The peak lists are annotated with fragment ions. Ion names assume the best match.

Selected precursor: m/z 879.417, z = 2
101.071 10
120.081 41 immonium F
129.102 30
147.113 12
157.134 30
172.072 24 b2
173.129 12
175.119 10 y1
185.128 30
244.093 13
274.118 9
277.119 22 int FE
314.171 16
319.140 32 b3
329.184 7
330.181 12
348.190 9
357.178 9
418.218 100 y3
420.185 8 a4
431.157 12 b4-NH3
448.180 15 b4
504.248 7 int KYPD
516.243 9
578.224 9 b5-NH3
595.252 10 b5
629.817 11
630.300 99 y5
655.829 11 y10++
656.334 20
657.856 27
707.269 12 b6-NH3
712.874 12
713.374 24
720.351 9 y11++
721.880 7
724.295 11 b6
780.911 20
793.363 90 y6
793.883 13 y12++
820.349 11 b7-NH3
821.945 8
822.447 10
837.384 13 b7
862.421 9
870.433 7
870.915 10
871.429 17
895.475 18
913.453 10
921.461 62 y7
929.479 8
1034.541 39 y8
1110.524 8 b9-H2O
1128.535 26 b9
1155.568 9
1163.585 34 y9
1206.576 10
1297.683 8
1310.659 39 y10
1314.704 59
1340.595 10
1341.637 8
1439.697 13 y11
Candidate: GNFEFELKYPDWGR [99%]
Modifications: none | Matched intensity: 59% | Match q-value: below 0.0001 | Protein: Alpha-2-macroglobulin domain protein (Celly_1124, F0RFK4) | Precursor neutral mass: 1756.819 Da | Stretches of unproven order: G1-N2, P10-D11, W12-G13

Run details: Organisms in this study: Cellulophaga lytica and Pseudosulfitobacter pseudonitzschiae. Proteins were subjected to digestion with trypsin. Data were collected with HCD fragmentation on Orbitrap Exploris 480.